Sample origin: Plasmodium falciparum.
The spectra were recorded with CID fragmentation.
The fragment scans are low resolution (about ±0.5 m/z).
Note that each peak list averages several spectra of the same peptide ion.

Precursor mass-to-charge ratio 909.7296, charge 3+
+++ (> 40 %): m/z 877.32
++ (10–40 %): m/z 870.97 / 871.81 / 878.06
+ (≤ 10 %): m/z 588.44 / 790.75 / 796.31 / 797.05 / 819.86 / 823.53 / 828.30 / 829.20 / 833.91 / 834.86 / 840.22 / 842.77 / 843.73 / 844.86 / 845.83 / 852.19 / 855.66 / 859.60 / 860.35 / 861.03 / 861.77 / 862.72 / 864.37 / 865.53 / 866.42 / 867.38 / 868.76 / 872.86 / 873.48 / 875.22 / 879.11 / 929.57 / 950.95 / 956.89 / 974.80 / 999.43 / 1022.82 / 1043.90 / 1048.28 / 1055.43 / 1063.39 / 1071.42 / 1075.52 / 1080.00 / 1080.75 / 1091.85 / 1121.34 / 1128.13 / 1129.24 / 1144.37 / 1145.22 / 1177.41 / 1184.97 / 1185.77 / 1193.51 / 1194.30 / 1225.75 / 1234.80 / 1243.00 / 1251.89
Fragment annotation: 877.32: p-H3PO4^3; 871.81: y22^3; 1184.97: b21-H3PO4^2; 1071.42: y18^2
Proposed sequence: NEVKDENVNNIGKS(ph)DDNEEKDNK [almost certain, 99%]
Modifications: phosphorylation on S14; Explained intensity: 42%; Order not fixed by the main ion series: E2-D5, E6-K23